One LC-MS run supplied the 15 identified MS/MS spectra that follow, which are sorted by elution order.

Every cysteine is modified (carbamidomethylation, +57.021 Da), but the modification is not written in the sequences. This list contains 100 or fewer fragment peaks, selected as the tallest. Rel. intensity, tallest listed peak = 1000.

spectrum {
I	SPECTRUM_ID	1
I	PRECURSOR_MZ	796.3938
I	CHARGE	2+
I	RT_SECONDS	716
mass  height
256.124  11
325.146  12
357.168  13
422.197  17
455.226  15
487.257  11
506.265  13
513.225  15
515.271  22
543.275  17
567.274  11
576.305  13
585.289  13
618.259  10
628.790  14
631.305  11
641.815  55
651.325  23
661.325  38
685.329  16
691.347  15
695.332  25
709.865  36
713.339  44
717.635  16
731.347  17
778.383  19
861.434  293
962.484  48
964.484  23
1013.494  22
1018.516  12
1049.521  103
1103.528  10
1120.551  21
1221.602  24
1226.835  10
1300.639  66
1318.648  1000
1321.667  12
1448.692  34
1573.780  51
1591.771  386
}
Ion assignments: b3-H2O 256.124 | y4-H2O 487.257 | b6 543.275 | y5 576.305 | y13-NH3²⁺ 651.325 | b8-H2O 713.339 | b8 731.347 | y8 861.434 | y9 962.484 | y10 1049.521 | y11-NH3 1103.528 | y11 1120.551 | y12 1221.602 | y13-H2O 1300.639 | y13 1318.648 | precursor 1591.771
First choice: SSVPTASTPSTATQTR
Probability: 90%
Alternatives: -
From protein: BZIP domain-containing protein (PDIGIT_LOCUS3295, A0A9W4U8S6) | Species: Periconia digitata

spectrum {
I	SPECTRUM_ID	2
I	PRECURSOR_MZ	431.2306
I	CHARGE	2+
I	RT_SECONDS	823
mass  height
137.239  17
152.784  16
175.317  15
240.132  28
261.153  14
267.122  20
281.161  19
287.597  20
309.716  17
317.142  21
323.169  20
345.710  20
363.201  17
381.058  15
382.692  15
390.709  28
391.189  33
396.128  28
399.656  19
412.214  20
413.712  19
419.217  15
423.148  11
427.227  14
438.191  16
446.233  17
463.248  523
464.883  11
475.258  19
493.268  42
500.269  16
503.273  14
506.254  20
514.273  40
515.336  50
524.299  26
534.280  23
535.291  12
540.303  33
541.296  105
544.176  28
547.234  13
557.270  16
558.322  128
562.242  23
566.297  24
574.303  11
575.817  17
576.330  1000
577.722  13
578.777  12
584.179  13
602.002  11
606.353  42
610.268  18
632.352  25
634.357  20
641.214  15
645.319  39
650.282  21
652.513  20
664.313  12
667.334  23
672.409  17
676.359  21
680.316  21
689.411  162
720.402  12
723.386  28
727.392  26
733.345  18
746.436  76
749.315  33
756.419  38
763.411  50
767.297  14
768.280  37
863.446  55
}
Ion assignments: y2 261.153 | internal TTN 317.142 | y4 463.248 | b5 500.269 | y5-H2O 558.322 | y5 576.330 | y6 689.411 | y7 746.436
First choice: DGILTTNK
Probability: 99%
Alternatives: -
From protein: Transcription factor IIA, alpha/beta subunit (PDIGIT_LOCUS12904, A0A9W4XVR5) | Species: Periconia digitata

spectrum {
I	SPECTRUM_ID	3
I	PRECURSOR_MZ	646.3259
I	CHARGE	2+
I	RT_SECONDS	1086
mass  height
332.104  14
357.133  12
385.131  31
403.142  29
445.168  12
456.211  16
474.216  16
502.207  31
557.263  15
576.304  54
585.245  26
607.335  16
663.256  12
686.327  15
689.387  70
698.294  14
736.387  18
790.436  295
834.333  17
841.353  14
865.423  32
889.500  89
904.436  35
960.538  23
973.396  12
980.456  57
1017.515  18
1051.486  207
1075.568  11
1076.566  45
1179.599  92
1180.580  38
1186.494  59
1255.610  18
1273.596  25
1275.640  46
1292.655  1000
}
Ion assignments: b3 332.104 | b4-H2O 385.131 | b4 403.142 | a5 474.216 | b5 502.207 | y5 576.304 | b6-H2O 585.245 | y6 689.387 | y7 790.436 | y8 889.500 | y9 960.538 | y10 1075.568
First choice: ESDAVTINSVTR
Probability: 99%
Alternatives: -
From protein: Large ribosomal subunit protein mL49 (PDIGIT_LOCUS11628, A0A9W4UMP2) | Species: Periconia digitata
Looks chimeric with: LKADEEFAIEK, 2+, precursor 646.84. Ions: y5 607.335 | b6 686.327 | y7 865.423 | b8 904.436 | b9 1017.515 | y9 1051.486

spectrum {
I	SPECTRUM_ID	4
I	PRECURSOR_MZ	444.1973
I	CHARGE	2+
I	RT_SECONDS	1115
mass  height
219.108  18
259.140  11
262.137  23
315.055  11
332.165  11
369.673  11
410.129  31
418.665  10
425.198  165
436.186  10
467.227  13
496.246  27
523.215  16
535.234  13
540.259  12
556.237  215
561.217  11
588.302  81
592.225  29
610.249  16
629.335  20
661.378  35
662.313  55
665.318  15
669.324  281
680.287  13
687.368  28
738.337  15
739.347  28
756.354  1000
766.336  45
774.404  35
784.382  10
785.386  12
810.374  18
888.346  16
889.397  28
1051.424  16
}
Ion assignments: y2 262.137 | b3 332.165 | y6-H2O²⁺ 369.673 | y3 425.198 | internal LMYD 523.215 | y4 556.237 | y5 669.324 | y6-H2O 738.337 | y6 756.354
First choice: MSLMYDK
Probability: 99%
Alternatives: -
From protein: Uncharacterized protein (PDIGIT_LOCUS10835, A0A9W4UKM6) | Species: Periconia digitata

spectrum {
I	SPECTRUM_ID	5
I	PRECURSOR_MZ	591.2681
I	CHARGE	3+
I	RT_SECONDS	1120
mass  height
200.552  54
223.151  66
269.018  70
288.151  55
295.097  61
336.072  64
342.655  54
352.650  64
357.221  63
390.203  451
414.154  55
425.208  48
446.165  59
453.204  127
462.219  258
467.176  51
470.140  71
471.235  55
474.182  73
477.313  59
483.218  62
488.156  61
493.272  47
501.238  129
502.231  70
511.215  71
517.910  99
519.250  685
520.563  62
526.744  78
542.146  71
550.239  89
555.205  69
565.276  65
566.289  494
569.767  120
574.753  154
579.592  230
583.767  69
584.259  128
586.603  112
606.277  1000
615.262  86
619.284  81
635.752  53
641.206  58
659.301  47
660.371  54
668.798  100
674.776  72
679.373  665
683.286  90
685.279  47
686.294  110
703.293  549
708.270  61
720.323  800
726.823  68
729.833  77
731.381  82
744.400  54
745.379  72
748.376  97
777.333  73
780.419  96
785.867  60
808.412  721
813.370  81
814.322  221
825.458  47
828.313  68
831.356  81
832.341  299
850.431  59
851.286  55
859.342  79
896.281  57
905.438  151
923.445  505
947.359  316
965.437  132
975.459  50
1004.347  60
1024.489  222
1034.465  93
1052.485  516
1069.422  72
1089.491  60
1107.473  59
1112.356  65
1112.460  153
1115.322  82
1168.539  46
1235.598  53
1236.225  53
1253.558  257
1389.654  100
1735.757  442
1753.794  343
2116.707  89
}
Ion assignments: a3 288.151 | y3 390.203 | a4 425.208 | b4 453.204 | b8²⁺ 462.219 | y8-NH3²⁺ 474.182 | internal IHLL 477.313 | internal EDEN 488.156 | internal HLLE 493.272 | y4-H2O 501.238 | y4-NH3 502.231 | y4 519.250 | b9²⁺ 526.744 | b5 566.289 | b10-H2O²⁺ 574.753 | b10²⁺ 583.767 | y5 606.277 | b6 679.373 | b12-NH3²⁺ 683.286 | y6-NH3 703.293 | y6 720.323 | a7 780.419 | b7 808.412 | y7-H2O 831.356 | y7-NH3 832.341 | b8-H2O 905.438 | b8 923.445 | y8-NH3 947.359 | a9 1024.489 | b9-H2O 1034.465 | b9 1052.485 | b11 1253.558
First choice: SDIHLLEDENSESQR
Probability: 99%
Alternatives: -
From protein: Protein kinase domain-containing protein (PDIGIT_LOCUS13654, A0A9W4UPD4) | Species: Periconia digitata

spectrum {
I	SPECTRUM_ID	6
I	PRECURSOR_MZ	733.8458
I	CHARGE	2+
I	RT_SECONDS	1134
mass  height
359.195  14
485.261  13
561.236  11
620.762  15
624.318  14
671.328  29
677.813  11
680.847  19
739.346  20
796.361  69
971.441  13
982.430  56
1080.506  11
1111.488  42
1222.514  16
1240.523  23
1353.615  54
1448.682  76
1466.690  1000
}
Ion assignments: y3 359.195 | b4 485.261 | y10²⁺ 620.762 | y5 624.318 | b5 671.328 | y6 739.346 | y7 796.361 | b8 971.441 | y8 982.430 | y9 1111.488 | y10-H2O 1222.514 | y10 1240.523 | y11 1353.615 | precursor 1466.690
First choice: LLEEWGDQHSPR
Probability: 99%
Alternatives: -
From protein: Glutamine-dependent NAD(+) synthetase (PDIGIT_LOCUS3879, A0A9W4U6U7) | Species: Periconia digitata

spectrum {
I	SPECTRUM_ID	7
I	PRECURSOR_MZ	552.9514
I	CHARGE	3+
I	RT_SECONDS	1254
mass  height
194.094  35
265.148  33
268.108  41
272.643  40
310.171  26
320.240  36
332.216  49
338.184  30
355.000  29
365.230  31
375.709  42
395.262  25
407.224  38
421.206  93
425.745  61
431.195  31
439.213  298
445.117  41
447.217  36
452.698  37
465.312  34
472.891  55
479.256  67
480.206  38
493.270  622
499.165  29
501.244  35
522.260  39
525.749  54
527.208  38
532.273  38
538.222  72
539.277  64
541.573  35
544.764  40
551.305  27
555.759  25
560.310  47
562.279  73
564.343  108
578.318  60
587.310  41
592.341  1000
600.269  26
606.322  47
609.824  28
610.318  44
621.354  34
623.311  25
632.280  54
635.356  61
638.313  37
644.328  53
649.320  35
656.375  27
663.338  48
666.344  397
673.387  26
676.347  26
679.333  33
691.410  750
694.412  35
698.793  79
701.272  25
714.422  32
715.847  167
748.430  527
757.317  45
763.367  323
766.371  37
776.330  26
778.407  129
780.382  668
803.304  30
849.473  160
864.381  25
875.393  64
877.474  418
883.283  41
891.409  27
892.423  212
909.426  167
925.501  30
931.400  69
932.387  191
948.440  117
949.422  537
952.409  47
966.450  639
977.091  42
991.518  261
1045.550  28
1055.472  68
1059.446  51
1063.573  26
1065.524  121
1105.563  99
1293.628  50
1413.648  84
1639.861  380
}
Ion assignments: y2 310.171 | y3-H2O 421.206 | y3 439.213 | internal LHEV 479.256 | b4 493.270 | b10-NH3²⁺ 544.764 | a5 564.343 | b5 592.341 | b11²⁺ 609.824 | y11-H2O²⁺ 638.313 | y5-NH3 649.320 | y5 666.344 | b6 691.410 | y12²⁺ 715.847 | b7 748.430 | y6-NH3 763.367 | y6 780.382 | a8 849.473 | b8 877.474 | y7-H2O 891.409 | y7 909.426 | y8-H2O 948.440 | y8-NH3 949.422 | y8 966.450 | b9 991.518 | y9 1065.524 | b10 1105.563 | y11 1293.628 | y12-NH3 1413.648
First choice: LLHEVVGENNIEYK
Probability: 99%
Alternatives: -
From protein: FAD-binding domain-containing protein (PDIGIT_LOCUS2288, A0A9W4XEU3) | Species: Periconia digitata

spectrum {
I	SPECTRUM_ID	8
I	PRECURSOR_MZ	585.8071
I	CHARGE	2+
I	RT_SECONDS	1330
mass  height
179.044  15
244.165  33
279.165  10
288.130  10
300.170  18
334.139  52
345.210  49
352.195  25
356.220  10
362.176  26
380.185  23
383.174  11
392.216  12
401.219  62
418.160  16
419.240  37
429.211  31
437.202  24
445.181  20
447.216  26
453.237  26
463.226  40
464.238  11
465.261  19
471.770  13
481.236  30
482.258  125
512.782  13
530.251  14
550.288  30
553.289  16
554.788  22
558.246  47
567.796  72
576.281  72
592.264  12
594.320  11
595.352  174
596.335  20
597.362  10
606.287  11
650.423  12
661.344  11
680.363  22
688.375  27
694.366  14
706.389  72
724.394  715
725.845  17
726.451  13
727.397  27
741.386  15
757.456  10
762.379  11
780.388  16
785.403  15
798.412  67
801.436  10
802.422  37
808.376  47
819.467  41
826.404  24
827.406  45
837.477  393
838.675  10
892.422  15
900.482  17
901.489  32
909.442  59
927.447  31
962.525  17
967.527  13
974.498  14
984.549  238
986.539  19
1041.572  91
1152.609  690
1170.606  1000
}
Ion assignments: y2 244.165 | b3 334.139 | y3 345.210 | internal IHT 352.195 | y7²⁺ 419.240 | b4-H2O 429.211 | b4 447.216 | b8²⁺ 464.238 | internal EIHT 481.236 | y9-NH3²⁺ 512.782 | b5-H2O 558.246 | y5 595.352 | y6-H2O 706.389 | y6 724.394 | a7 798.412 | y7-H2O 819.467 | b7 826.404 | y7 837.477 | b8-H2O 909.442 | b8 927.447 | y8-NH3 967.527 | y8 984.549 | y9 1041.572 | precursor 1170.606
First choice: EGFIEIHTPK
Probability: 99%
Alternatives: -
From protein: Aspartate--tRNA ligase, cytoplasmic (PDIGIT_LOCUS4594, A0A9W4XK82) | Species: Periconia digitata

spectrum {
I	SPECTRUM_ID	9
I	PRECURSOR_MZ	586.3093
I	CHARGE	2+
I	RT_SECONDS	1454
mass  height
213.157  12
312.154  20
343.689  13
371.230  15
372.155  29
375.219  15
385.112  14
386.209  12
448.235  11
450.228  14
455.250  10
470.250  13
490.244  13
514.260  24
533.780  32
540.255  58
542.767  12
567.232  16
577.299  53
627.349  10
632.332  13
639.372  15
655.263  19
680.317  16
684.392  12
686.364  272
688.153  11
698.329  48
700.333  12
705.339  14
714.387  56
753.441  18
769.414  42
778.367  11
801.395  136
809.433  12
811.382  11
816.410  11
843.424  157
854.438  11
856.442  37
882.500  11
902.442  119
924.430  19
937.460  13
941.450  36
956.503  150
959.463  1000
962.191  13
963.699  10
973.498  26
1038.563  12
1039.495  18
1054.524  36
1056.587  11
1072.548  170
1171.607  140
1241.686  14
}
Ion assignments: b2 213.157 | internal DPV 312.154 | y6²⁺ 343.689 | b4 371.230 | y3 375.219 | y4 490.244 | precursor-H2O²⁺ 577.299 | y6 686.364 | y7 801.395 | y8 902.442 | y9-H2O 941.450 | y9 959.463 | y10-H2O 1054.524 | y10 1072.548 | precursor 1171.607
First choice: VLGTDPVDIDK
Probability: 99%
Alternatives: -
From protein: Carbamoyl phosphate synthase arginine-specific large chain, mitochondrial (PDIGIT_LOCUS4628, A0A9W4U9L6) | Species: Periconia digitata

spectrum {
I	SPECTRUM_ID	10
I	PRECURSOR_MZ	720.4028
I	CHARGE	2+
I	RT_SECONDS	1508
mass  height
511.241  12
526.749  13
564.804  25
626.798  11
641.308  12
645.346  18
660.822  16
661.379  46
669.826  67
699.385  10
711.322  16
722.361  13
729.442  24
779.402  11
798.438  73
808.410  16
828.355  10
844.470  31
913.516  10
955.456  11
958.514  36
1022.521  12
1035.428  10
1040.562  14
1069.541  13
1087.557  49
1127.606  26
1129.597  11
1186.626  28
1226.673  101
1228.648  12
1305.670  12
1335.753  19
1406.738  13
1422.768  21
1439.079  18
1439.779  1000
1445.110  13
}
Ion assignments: b5-H2O 511.241 | y7 661.379 | b7 779.402 | y8 798.438 | y10 1040.562 | y11 1127.606 | y12 1226.673 | precursor 1439.779
First choice: NVVSEIHGVISTGK
Probability: 90%
Alternatives: -
From protein: Serine/threonine-protein kinase RIO1 (PDIGIT_LOCUS3229, A0A9W4U889) | Species: Periconia digitata

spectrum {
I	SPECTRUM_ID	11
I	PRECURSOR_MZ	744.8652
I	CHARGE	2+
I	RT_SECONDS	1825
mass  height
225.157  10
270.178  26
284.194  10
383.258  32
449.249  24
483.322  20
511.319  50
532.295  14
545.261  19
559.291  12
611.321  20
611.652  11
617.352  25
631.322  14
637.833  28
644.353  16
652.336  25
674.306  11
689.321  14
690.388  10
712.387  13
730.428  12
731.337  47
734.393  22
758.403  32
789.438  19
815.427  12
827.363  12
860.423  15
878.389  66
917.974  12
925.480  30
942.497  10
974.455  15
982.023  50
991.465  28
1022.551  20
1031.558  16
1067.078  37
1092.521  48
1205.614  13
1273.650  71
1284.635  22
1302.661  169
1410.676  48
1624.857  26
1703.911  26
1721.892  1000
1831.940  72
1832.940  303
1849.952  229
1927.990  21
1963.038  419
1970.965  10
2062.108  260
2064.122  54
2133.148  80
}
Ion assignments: y5 545.261 | y6 674.306 | y7 731.337 | b7 758.403 | b8 815.427 | y8 878.389 | y9-NH3 974.455 | y9 991.465 | y10 1092.521 | y11 1205.614 | y12-H2O 1284.635 | y12 1302.661
First choice: GEPITLFGEGPSER
Probability: 90%
Alternatives: -
From protein: Pre-mRNA processing factor 4 (PRP4)-like domain-containing protein (PDIGIT_LOCUS2319, A0A9W4XEV4) | Species: Periconia digitata
Looks chimeric with: VAVLQPTLHPTSEELSIGNVK, 3+, precursor 744.74. Ions: b3 270.178 | b5 511.319 | y12 1273.650 | y16 1721.892 | y17 1849.952 | y18 1963.038 | y19 2062.108 | y20 2133.148

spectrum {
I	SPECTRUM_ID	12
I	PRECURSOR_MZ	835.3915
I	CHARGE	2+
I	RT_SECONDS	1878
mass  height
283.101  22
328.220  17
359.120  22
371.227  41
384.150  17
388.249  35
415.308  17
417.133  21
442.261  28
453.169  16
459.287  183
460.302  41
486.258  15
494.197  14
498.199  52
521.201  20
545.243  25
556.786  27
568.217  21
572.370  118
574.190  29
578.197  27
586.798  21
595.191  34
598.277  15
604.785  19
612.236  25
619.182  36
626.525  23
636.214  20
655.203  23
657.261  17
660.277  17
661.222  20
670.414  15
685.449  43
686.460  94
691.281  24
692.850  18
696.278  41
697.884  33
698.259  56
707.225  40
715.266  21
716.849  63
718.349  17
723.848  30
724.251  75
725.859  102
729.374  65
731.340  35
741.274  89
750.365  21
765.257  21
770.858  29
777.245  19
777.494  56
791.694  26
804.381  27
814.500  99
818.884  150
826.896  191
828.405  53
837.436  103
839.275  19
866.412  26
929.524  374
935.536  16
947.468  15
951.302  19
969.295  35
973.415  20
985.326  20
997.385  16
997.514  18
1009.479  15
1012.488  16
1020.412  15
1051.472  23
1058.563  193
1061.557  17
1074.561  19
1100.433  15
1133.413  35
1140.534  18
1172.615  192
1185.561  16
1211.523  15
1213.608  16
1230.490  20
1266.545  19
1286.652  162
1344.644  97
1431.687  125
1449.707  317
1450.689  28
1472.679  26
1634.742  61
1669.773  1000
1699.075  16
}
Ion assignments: y3-NH3 371.227 | b3 384.150 | y3 388.249 | y4-NH3 442.261 | y4 459.287 | b4 498.199 | y5 572.370 | y10²⁺ 586.798 | b5 612.236 | y6 685.449 | y12-NH3²⁺ 716.849 | b6-NH3 724.251 | b6 741.274 | y7 814.500 | precursor-NH3²⁺ 826.896 | b7-NH3 839.275 | y8 929.524 | b8 985.326 | y9 1058.563 | y10 1172.615 | b10 1211.523 | y11 1286.652 | y12-H2O 1431.687 | y12 1449.707
First choice: GYYNNEDELIAQLK
Probability: 99%
Alternatives: -
From protein: Saccharopine dehydrogenase [NAD(+), L-lysine-forming] (PDIGIT_LOCUS7185, A0A9W4XQU5) | Species: Periconia digitata

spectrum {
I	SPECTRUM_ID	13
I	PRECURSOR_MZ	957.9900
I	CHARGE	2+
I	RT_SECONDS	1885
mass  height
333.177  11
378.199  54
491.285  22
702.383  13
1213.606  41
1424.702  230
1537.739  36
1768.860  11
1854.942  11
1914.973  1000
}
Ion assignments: b3 378.199 | b4 491.285 | b6 702.383 | y11 1213.606 | y13 1424.702 | b16 1768.860 | precursor 1914.973
First choice: TIYIPNPSWANHGAVFK
Probability: 90%
Alternatives: -
From protein: Aspartate aminotransferase (PDIGIT_LOCUS1041, A0A9W4U2J4) | Species: Periconia digitata

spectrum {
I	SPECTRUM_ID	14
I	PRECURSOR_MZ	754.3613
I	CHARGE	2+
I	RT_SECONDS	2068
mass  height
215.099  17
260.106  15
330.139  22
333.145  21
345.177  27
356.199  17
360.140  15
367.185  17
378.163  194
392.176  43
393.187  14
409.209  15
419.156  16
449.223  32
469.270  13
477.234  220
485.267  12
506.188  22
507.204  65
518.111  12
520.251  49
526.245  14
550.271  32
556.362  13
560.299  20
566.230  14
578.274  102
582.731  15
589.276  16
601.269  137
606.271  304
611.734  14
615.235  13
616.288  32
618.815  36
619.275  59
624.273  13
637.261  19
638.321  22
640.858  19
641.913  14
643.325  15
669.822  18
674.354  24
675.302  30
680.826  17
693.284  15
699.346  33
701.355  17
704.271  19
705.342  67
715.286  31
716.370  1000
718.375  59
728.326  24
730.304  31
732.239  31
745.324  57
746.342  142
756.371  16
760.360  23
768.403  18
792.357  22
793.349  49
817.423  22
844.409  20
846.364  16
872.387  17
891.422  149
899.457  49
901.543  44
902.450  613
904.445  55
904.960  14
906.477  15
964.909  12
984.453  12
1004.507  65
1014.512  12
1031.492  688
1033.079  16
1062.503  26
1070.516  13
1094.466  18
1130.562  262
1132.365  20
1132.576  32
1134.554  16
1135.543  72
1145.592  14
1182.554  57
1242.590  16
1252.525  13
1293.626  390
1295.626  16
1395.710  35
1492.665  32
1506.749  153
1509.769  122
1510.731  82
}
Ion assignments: b2 215.099 | b3 378.163 | internal YVE 392.176 | y4 449.223 | b4 477.234 | y5 520.251 | b5 606.271 | y11-H2O²⁺ 638.321 | y7-NH3 699.346 | y7 716.370 | b6 792.357 | y8 902.450 | y9 1031.492 | y10 1130.562 | y11 1293.626
First choice: DVYVEWPVAGNMK
Probability: 99%
Alternatives: -
From protein: Oxidoreductase (PDIGIT_LOCUS6066, A0A9W4UE26) | Species: Periconia digitata
Looks chimeric with: DGTTMLWDLNESK, 2+, precursor 755.35. Ions: b5 506.188 | b6 619.275 | y6 705.342 | y9 1135.543

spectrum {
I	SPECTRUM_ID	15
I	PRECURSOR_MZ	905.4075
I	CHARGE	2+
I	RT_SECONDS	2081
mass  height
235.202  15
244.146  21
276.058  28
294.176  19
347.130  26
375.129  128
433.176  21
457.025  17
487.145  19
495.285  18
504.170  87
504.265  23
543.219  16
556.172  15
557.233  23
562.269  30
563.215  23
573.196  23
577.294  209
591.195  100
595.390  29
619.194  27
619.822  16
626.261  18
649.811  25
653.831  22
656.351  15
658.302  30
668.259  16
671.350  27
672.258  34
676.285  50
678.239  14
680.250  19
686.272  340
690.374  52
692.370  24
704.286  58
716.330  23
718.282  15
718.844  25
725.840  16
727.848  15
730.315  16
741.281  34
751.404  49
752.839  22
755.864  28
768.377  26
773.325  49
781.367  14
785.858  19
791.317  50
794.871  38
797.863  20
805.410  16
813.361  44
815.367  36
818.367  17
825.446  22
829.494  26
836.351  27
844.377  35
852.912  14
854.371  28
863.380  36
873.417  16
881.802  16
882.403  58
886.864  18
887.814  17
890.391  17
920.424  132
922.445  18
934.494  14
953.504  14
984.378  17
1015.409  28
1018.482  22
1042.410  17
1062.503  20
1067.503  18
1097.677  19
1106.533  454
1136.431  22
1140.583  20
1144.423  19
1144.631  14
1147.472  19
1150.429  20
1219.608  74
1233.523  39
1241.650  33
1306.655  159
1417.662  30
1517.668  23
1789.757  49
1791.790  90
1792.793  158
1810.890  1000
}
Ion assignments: b2 276.058 | y2 294.176 | a3 347.130 | b3 375.129 | b4 504.170 | b5-H2O 573.196 | y5 577.294 | b5 591.195 | y12²⁺ 653.831 | b6-H2O 686.272 | y6 690.374 | b6 704.286 | b7 791.317 | y7 805.410 | b8 890.391 | y8 920.424 | y10 1106.533 | y11 1219.608 | b11 1233.523 | y12 1306.655 | y13-H2O 1417.662
First choice: CDVESISVDDLPADFK
Probability: 99%
Alternatives: -
From protein: DUF8032 domain-containing protein (PDIGIT_LOCUS14467, A0A9W4XWR1) | Species: Periconia digitata

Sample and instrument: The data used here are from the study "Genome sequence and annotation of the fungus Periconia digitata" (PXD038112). Organism(s): Periconia digitata. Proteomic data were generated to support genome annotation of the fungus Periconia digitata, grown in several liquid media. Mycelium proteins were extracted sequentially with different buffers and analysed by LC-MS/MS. Mycelium ground in liquid nitrogen, sequential Tris/NaCl/urea/guanidine extraction, reduction, alkylation, trypsin digestion, C18 cleanup; nanoUHPLC timsTOF Pro PASEF DDA, Aurora C18 column, 57 min gradient. Recorded for this sample: strain: Y3 (CNCM I-4278); material: mycelium. The protease here was trypsin. These spectra were measured on timsTOF Pro.